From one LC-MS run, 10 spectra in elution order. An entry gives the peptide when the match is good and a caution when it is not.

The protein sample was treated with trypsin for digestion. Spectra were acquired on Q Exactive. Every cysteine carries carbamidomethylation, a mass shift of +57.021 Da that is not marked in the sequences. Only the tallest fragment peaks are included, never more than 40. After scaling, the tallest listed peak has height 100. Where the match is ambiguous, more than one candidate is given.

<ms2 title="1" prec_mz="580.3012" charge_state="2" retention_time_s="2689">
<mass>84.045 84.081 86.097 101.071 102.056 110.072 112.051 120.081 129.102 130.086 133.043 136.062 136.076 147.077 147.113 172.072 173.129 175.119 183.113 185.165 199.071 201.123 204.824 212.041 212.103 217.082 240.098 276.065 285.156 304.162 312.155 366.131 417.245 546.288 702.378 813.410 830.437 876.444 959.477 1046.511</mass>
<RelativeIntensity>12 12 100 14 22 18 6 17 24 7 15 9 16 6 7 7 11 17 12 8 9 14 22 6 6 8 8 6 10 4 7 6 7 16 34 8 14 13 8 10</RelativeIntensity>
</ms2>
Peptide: LSEQGVELER (confident)
Mods: none | Formula: C48H82N14O19 | Error: -0.2 ppm | Share of listed intensity explained: 61% | Backbone bonds with an ion: 8 of 9 | Specificity: one end was not made by the enzyme
Interpreted peaks: 175.119 -> y1 +R, 304.162 -> y2 +E, 417.245 -> y3 +L, 546.288 -> y4 +E, 702.378 -> y6 +GV, 830.437 -> y7 +Q, 959.477 -> y8 +E, 1046.511 -> y9 +S, 201.123 -> b2 +LS, 813.410 -> y7-NH3, 183.113 -> b2-H2O, 312.155 -> b3-H2O, 173.129 -> a2, 199.071 -> SE-H2O internal, 217.082 -> SE internal, 285.156 -> QGV internal, 84.045 -> Imm-E-H2O, 86.097 -> Imm-L/I, 101.071 -> Imm-Q, 102.056 -> Imm-E

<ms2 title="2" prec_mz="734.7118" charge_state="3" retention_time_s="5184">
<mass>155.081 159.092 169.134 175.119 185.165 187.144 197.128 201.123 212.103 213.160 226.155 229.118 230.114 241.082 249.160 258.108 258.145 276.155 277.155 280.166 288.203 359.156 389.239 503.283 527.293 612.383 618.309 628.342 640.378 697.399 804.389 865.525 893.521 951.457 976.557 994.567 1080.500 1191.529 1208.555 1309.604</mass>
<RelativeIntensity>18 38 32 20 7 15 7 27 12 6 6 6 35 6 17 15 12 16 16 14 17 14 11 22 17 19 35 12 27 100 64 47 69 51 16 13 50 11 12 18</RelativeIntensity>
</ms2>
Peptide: VR(me)EQLGPVTQEFWDNLEK (possible); alternatively VRE(me)QLGPVTQEFWDNLEK (unlikely)
Protein match: Apolipoprotein A-I (APOA1, P15497) | Protein positions: 83-100
Interpreted peaks (first sequence): 276.155 -> y2 +EK, 389.239 -> y3 +L, 503.283 -> y4 +N, 618.309 -> y5 +D, 804.389 -> y6 +W, 951.457 -> y7 +F, 1080.500 -> y8 +E, 1208.555 -> y9 +Q, 1309.604 -> y10 +T, 527.293 -> b4, 640.378 -> b5 +L, 697.399 -> b6 +G, 893.521 -> b8 +PV, 994.567 -> b9 +T, 258.145 -> y2-H2O, 1191.529 -> y9-NH3, 976.557 -> b9-H2O, 612.383 -> a5, 865.525 -> a8, 155.081 -> GP internal, 169.134 -> PV-CO internal, 197.128 -> PV internal, 201.123 -> VT internal, 212.103 -> TQ-H2O internal, 230.114 -> TQ internal, 258.108 -> EQ internal, 359.156 -> TQE internal, 159.092 -> Imm-W

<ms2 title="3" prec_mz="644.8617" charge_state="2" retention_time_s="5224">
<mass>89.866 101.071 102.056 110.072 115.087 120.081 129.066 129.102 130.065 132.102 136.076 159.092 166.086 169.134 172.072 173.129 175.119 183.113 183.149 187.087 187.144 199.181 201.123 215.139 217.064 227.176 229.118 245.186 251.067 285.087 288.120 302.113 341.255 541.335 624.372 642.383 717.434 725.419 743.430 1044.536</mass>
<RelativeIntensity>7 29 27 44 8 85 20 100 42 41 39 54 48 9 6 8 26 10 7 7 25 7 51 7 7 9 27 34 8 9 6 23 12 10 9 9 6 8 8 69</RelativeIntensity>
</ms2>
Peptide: KLVEATTWDLL (confident)
Mods: none | Formula: C60H97N13O18 | Error: +1.1 ppm | Share of listed intensity explained: 30% | Backbone bonds with an ion: 6 of 10 | Specificity: one end was not made by the enzyme
Interpreted peaks: 132.102 -> y1 +L, 245.186 -> y2 +L, 341.255 -> b3 +KLV, 541.335 -> b5 +EA, 642.383 -> b6 +T, 743.430 -> b7 +T, 1044.536 -> b9 +WD, 227.176 -> y2-H2O, 624.372 -> b6-H2O, 725.419 -> b7-H2O, 102.056 -> Imm-E, 159.092 -> Imm-W

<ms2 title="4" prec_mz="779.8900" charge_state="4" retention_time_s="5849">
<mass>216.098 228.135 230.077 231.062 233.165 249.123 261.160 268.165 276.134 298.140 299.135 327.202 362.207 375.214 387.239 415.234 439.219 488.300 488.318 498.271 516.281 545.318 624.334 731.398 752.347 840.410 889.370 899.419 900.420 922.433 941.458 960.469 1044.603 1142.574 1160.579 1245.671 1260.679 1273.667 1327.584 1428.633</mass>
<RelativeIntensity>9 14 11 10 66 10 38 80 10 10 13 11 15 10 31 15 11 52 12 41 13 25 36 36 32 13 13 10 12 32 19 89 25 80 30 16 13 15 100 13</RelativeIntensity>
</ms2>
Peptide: RFALGWNDISIPGLFTPECTTDGKYEK as its M+1 isotope (confident)
Mods: only the fixed ones | Formula: C141H211N35O43S | Share of listed intensity explained: 73% | Backbone bonds with an ion: 13 of 26
Interpreted peaks: 439.219 -> y3 +YEK, 624.334 -> y5 +GK, 840.410 -> y7 +TD, 941.458 -> y8 +T, 1327.584 -> y11 +PEC, 1428.633 -> y12 +T, 375.214 -> b3 +RFA, 488.300 -> b4 +L, 545.318 -> b5 +G, 731.398 -> b6 +W, 960.469 -> b8 +ND, 1160.579 -> b10 +IS, 1273.667 -> b11 +I, 1142.574 -> b10-H2O, 1245.671 -> a11, 230.077 -> ND internal, 233.165 -> LF-CO internal, 249.123 -> FT internal, 261.160 -> LF internal, 268.165 -> IPG internal, 362.207 -> LFT internal, 415.234 -> PGLF internal, 516.281 -> PGLFT internal

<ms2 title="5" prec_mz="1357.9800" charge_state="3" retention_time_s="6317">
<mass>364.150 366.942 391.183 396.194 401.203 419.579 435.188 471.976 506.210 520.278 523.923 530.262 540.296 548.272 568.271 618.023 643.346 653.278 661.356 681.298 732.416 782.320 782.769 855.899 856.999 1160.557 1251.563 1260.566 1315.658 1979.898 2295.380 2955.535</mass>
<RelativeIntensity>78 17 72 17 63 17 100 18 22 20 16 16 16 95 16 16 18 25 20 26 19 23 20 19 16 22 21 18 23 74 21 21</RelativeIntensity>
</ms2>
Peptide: AITDFIDGGGNVLVATSSSIGDPIRELGSECGVEFDDEK as its M+2 isotope (possible)
Interpreted peaks: 391.183 -> y3 +DEK, 506.210 -> y4 +D, 653.278 -> y5 +F, 782.320 -> y6 +E, 1979.898 -> y17, 401.203 -> b4, 548.272 -> b5 +F, 661.356 -> b6 +I, 1160.557 -> b12, 530.262 -> b5-H2O, 643.346 -> b6-H2O, 520.278 -> a5, 364.150 -> TDF internal

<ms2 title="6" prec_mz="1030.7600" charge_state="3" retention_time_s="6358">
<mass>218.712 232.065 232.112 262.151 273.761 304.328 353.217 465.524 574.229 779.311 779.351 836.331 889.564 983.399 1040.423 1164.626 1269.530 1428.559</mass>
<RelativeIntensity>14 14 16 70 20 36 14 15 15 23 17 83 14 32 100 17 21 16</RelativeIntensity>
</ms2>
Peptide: GYCEPFWNYAICVCDLGFGGANCDSR as its M+2 isotope (possible)
Interpreted peaks: 262.151 -> y2 +SR, 779.311 -> y7, 836.331 -> y8 +G, 983.399 -> y9 +F, 1040.423 -> y10 +G, 1428.559 -> y13 +CDL, 779.351 -> PFWNYA internal

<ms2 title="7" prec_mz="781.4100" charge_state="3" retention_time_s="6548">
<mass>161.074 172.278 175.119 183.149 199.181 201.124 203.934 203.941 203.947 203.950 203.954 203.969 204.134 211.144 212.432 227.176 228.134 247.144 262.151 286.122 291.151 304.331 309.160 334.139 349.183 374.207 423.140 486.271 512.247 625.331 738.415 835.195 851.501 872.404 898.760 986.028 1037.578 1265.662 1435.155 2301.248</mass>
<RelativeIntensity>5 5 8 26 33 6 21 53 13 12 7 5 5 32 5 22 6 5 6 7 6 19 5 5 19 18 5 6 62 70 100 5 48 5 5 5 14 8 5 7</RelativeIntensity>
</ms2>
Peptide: GMPLYSTVNLNNWLLIYSSR as its M+1 isotope (confident)
Mods: none | Formula: C107H165N27O30S | Share of listed intensity explained: 70% | Backbone bonds with an ion: 10 of 19
Interpreted peaks: 175.119 -> y1 +R, 262.151 -> y2 +S, 349.183 -> y3 +S, 512.247 -> y4 +Y, 625.331 -> y5 +I, 738.415 -> y6 +L, 851.501 -> y7 +L, 1037.578 -> y8 +W, 1265.662 -> y10 +NN, 286.122 -> b3 +GMP, 161.074 -> a2, 183.149 -> PL-CO internal, 199.181 -> LL-CO internal, 201.124 -> TV internal, 211.144 -> PL internal, 227.176 -> LL internal, 228.134 -> NL internal, 374.207 -> PLY internal

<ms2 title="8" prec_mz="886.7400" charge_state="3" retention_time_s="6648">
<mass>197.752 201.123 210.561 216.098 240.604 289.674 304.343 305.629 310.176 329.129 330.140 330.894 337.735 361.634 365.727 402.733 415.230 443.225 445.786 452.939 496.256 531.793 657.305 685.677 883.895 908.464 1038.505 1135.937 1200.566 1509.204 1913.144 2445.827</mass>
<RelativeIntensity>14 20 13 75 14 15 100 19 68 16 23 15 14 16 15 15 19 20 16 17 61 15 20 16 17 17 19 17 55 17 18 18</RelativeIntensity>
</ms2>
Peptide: TNNIMLTMGSDFMYENANLWYK as its M+2 isotope (probable)
Mods: none | Formula: C118H174N28O36S3 | Share of listed intensity explained: 44% | Backbone bonds with an ion: 7 of 21
Interpreted peaks: 310.176 -> y2 +YK, 496.256 -> y3 +W, 908.464 -> y7, 1200.566 -> y9 +YE, 216.098 -> b2 +TN, 330.140 -> b3 +N, 443.225 -> b4 +I, 657.305 -> y10-H2O++, 415.230 -> a4

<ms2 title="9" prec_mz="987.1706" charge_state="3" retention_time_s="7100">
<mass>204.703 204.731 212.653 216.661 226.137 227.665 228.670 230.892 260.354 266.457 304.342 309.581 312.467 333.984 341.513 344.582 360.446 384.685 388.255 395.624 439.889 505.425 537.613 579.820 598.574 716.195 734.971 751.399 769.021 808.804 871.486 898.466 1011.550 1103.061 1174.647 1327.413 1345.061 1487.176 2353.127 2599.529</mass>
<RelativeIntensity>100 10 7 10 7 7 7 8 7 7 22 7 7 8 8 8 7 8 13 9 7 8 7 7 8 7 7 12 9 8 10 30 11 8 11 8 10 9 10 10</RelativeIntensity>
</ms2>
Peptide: KLSISNLDFGVSDSDIQELFSEFGALK (possible)
Interpreted peaks: 388.255 -> y4, 751.399 -> y7 +SEF, 898.466 -> y8 +F, 1011.550 -> y9 +L, 871.486 -> b8, 1174.647 -> b11 +FGV, 212.653 -> b4-H2O++

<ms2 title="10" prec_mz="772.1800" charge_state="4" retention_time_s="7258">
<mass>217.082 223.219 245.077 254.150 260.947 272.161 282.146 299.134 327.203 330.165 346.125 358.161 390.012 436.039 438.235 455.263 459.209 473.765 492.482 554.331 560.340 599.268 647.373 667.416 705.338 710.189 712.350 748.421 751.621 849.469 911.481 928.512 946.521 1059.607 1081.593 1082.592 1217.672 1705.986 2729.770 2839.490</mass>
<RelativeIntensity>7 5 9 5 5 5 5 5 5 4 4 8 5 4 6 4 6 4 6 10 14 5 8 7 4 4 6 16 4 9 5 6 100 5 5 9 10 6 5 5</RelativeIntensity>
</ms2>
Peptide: VVQQVLDELGLTLTDELTGLPTTSGTVGVK as its M+2 isotope (probable)
Mods: none | Formula: C135H231N33O48 | Share of listed intensity explained: 77% | Backbone bonds with an ion: 13 of 29
Interpreted peaks: 560.340 -> y6, 647.373 -> y7 +S, 748.421 -> y8 +T, 849.469 -> y9 +T, 946.521 -> y10 +P, 473.765 -> y10++, 1059.607 -> y11 +L, 1217.672 -> y13 +TG, 327.203 -> b3 +VVQ, 455.263 -> b4 +Q, 554.331 -> b5 +V, 667.416 -> b6 +L, 911.481 -> b8 +DE, 1081.593 -> b10 +LG, 272.161 -> y6-NH3++, 928.512 -> y10-H2O, 438.235 -> b4-NH3, 217.082 -> TD internal, 245.077 -> DE internal, 330.165 -> LTD internal, 346.125 -> TDE internal, 358.161 -> LDE internal, 459.209 -> LTDE internal, 1082.592 -> b10 isotope